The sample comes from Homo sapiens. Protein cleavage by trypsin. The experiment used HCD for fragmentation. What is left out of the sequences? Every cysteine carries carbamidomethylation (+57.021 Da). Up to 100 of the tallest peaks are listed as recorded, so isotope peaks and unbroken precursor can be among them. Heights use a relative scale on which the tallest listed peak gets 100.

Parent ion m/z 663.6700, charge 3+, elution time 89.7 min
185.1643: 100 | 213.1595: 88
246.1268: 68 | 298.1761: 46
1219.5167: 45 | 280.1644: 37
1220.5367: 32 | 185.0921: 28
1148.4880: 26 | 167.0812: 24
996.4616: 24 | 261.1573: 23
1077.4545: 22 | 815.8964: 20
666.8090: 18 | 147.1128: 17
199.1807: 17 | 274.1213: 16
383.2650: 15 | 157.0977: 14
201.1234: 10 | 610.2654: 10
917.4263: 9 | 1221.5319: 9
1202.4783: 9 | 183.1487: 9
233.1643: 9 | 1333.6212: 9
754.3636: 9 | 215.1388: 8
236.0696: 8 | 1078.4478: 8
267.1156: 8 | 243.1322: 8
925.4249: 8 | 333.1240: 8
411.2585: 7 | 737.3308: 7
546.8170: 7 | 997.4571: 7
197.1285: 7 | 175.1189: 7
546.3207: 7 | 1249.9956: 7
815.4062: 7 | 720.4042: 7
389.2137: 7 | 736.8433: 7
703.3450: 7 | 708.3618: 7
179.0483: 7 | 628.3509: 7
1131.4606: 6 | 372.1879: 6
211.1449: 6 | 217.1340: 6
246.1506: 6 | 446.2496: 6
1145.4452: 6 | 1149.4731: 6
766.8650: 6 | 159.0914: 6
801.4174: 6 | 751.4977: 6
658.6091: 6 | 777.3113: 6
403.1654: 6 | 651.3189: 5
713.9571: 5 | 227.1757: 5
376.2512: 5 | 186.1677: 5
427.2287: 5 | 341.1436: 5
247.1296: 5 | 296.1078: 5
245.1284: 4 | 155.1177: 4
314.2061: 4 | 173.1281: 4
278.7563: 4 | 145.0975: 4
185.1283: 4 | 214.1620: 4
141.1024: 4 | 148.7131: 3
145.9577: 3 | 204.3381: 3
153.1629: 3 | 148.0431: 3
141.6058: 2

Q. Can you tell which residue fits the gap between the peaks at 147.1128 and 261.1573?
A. Subtraction gives 114.0445, which matches the residue mass of asparagine (N) (114.0429).

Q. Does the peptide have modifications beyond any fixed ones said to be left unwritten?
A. No, none.

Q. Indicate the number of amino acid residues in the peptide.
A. 17 residues long.

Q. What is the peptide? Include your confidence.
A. VLFPSLIAACYNNHQNK
Confidence: high, 99%

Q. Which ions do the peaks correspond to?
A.
147.11: y1
261.16: y2
389.21: y3
754.36: y6
917.43: y7
1077.45: y8
1148.49: y9
1219.52: y10
610.27: y10^2
666.81: y11^2
766.87: y13^2
815.41: y14^2
213.16: b2
372.19: y3-17
737.33: y6-17
1131.46: y9-17
185.16: a2
280.16: PSL-18 internal
298.18: PSL internal
314.21: SLI internal
411.26: PSLI internal
186.17: a2 M+1
214.16: b2 M+1

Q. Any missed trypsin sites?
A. Zero.

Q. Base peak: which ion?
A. The signal at m/z 185.1643 corresponds to a2, namely the first 2 residues (VL), charge 1+, minus CO.

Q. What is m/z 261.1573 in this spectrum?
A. mz=261.1573; ion=y2; description=the last 2 residues (NK), charge 1+